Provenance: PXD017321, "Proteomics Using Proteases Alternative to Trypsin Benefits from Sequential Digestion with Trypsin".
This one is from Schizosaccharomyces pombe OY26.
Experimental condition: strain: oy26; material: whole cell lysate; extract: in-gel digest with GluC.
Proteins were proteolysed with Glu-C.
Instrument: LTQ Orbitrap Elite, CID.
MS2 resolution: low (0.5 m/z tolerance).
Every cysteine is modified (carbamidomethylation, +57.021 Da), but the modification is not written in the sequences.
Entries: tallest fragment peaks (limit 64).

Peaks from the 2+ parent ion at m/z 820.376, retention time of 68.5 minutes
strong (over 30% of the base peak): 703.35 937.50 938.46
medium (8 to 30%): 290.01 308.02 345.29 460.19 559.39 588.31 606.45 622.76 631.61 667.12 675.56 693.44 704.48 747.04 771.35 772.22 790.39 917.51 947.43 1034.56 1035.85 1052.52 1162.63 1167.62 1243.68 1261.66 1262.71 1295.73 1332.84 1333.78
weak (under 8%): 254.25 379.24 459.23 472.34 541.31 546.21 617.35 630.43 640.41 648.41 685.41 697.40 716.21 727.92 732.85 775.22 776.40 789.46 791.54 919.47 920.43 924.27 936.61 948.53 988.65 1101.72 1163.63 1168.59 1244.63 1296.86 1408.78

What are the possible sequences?
1. ACLKDDPFSKVACE (99%)

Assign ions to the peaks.
* 937.50 = y8
* 703.35 = b6
* 938.46 = y8 isotope
* 704.48 = b6 isotope
* 1261.66 = b11
* 1332.84 = b12
* 1034.56 = b9
* 1167.62 = y10
* 947.43 = b8
* 1052.52 = y9
* 693.44 = y6
* 747.04 = b13^2+
* 588.31 = b5
* 631.61 = b11^2+
* 1162.63 = b10
* 1295.73 = y11
* 308.02 = y2
* 1243.68 = b11-18
* 667.12 = b12^2+
* 1262.71 = b11 isotope
* 1333.78 = b12 isotope
* 606.45 = y5
* 460.19 = y4-18
* 345.29 = b3
* 1163.63 = b10 isotope
* 648.41 = y11^2+
* 948.53 = b8 isotope
* 920.43 = y8-17
* 1168.59 = y10 isotope
* 379.24 = y3
* 1296.86 = y11 isotope
* 1408.78 = y12
* 685.41 = b6-18